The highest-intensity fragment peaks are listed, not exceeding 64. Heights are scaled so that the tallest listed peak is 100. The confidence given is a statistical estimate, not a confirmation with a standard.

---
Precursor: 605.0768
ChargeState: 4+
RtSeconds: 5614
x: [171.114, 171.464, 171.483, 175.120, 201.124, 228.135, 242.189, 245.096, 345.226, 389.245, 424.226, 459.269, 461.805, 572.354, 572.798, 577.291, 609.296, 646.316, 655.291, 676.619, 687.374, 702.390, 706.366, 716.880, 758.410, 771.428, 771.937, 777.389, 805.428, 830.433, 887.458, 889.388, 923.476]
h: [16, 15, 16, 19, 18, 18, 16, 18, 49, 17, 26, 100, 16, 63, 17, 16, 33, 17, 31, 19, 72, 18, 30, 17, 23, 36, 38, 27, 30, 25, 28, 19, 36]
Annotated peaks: 175.120 is y1, 345.226 is y3, 459.269 is y4, 572.354 is y5, 687.374 is y6, 758.410 is y7, 887.458 is y8, 771.428 is y14^2, 242.189 is b2, 777.389 is b6, 830.433 is b14^2, 923.476 is b16^2, 171.114 is int. VA, 228.135 is int. IN
Peptide: LKYENEVALRQSVEADINGLR - high, 99%
Modified residues: none
Elemental formula: C104H173N31O35
Monoisotopic mass: 2416.2710 Da
Matched intensity: 56%
Cleavages seen: 10 of 20
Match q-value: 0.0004
From protein: Keratin, type I cytoskeletal 10 (KRT10, P13645)
Protein positions: 236-256
Stretches of unproven order: L1-K2, Y3-E6, A8-V13, G19-L20

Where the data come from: The sample comes from Homo sapiens. Enzymatic digestion was performed using trypsin. Setup: Orbitrap Exploris 480, HCD.